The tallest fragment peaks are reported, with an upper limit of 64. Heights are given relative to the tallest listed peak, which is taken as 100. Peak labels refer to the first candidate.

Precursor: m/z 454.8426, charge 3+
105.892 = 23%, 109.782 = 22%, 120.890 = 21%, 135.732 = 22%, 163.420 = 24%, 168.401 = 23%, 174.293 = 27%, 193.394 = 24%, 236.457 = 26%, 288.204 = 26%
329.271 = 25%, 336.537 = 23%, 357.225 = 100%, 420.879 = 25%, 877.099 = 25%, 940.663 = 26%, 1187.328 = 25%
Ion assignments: -
Peptide: no confident match
Measured neutral mass: 1361.506 Da

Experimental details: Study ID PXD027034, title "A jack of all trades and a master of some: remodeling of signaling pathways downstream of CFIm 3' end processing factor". Taxonomy: Homo sapiens. Conditions of this sample: material: cultured cells (cell line). For these measurements the instrument was Q Exactive HF.